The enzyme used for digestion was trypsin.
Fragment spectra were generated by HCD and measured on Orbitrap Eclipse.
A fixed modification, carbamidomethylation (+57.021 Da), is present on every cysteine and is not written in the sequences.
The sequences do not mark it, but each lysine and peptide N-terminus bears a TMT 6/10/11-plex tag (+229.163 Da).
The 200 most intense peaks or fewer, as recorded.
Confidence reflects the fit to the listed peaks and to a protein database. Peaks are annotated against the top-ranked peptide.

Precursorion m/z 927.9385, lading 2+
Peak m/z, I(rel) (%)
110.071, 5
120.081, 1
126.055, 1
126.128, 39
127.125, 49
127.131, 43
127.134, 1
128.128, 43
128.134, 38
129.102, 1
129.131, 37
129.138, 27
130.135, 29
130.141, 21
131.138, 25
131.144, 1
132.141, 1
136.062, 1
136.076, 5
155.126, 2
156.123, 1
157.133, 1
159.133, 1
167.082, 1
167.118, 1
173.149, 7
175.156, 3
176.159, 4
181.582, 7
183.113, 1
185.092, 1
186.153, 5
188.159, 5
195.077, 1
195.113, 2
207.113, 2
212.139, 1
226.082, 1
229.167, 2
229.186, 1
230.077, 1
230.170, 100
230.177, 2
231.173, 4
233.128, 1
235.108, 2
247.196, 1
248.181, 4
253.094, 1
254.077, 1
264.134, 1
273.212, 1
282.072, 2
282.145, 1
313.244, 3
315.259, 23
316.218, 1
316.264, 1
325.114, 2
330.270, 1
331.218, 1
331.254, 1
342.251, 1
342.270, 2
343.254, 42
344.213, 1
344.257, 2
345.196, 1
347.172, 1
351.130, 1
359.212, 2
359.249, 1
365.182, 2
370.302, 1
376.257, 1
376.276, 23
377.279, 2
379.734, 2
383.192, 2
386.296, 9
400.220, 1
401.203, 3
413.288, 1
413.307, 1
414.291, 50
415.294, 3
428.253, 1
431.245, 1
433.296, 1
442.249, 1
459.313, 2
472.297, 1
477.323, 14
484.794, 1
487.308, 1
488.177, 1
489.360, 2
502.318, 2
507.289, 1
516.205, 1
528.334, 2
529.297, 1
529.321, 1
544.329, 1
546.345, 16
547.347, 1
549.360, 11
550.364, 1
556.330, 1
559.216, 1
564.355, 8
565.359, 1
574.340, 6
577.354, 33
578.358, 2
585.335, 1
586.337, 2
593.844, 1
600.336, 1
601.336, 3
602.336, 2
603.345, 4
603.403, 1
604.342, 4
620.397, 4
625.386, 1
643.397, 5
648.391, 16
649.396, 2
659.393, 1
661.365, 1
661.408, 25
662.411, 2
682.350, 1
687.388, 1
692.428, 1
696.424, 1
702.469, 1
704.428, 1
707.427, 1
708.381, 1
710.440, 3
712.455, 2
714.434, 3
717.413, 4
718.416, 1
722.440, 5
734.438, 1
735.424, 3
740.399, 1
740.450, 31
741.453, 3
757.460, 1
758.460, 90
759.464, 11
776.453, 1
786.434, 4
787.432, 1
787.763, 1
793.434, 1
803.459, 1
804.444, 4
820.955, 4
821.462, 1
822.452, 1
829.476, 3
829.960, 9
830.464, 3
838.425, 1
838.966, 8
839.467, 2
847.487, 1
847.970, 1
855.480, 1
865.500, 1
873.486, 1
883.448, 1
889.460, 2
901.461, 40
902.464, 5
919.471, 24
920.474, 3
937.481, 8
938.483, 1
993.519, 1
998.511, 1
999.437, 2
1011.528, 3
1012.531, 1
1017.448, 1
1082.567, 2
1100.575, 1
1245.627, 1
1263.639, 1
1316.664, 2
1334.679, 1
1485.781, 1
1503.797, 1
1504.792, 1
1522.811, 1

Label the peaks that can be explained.
cleaved tag (230.170), y5 (758.460), b2 (414.291), reporter (127.125), reporter (127.131), reporter (128.128), b1 (343.254), reporter (126.128), reporter (128.134), reporter (129.131), b3 (577.354), y5-H2O (740.450), reporter (130.135), reporter (129.138), reporter (131.138), y4 (661.408), a1 (315.259), y1 (376.276), reporter (130.141), b4 (648.391), y3-H2O (546.345), y2 (477.323), a3 (549.360), y5 M+1 (759.464), a2 (386.296), y3 (564.355), y4-H2O (643.397), Y immonium (136.076), cleaved tag M+1 (231.173), a4 (620.397), b5-H3PO4 (717.413), y5-H2O M+1 (741.453), b2 M+1 (415.294), b3 M+1 (578.358), b7-H3PO4 (999.437), y1 M+1 (377.279), y4 M+1 (662.411), y2-H2O (459.313), int. PPST (383.192), b4 M+1 (649.396), int. AY-CO (207.113), int. AY (235.108), int. PP (195.113), b1 M+1 (344.257), int. PPS (282.145), y3-H2O M+1 (547.347), reporter (131.144), y6 (873.486), int. PPS-H2O (264.134), int. PP-CO (167.118), y1-NH3 (359.249), y6-H2O (855.480), a1 M+1 (316.264), y3 M+1 (565.359), int. PS-H2O (167.082), reporter (127.134), int. PS (185.092), b5-H3PO4 M+1 (718.416), reporter M+1 (132.141), a3 M+1 (550.364)

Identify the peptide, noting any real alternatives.
LAYAS(ph)S(ph)DPPSTK 98%

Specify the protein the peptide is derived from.
E3 SUMO-protein ligase PIAS, putative (PF3D7_1360700, A0A5K1K9G1), residues 112 to 123.

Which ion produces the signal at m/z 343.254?
m/z 343.254, ion b1, the first residue (L), charge 1+.